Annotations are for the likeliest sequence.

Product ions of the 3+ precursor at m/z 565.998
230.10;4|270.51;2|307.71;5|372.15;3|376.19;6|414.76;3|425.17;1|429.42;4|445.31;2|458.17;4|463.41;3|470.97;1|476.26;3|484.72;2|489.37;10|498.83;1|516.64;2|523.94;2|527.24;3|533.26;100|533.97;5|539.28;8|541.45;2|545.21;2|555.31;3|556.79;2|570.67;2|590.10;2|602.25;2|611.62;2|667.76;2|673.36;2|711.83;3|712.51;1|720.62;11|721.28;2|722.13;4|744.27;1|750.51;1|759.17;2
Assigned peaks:
  376.19 y1
  489.37 y2
  458.17 b2
  307.71 b3++
  463.41 b6-H3PO4++
  555.31 b8-H3PO4++
  533.26 precursor-H3PO4+++
Candidate sequences:
#1 (+229.16)-IDREIS(+79.97)AILK(+229.16): 99%
PTMs: a TMT 6/10/11-plex tag on the N-terminus, phosphorylation on S6 and a TMT 6/10/11-plex tag on K10; Calculated mass: 1694.9738 Da; Matched intensity: 60%; Backbone bonds with an ion: 4 of 9; Protein: Carboxymethylenebutenolidase homolog (CMBL, Q96DG6); Position in protein: 106-115; Measured neutral mass: 1694.972 Da; Residues whose order the peaks leave open: I1-D2, E4-I8

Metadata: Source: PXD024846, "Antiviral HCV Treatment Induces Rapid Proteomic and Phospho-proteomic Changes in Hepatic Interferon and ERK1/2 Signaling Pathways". The sample was sourced from Homo sapiens. The sample: material: liver biopsy; clinical group: chronic hepatitis C virus infection; treatment: before and after direct-acting antiviral therapy mixed in TMT plex. Mass spectrometer: Orbitrap Fusion. Fragment masses are of low resolution, good to about 0.5 m/z.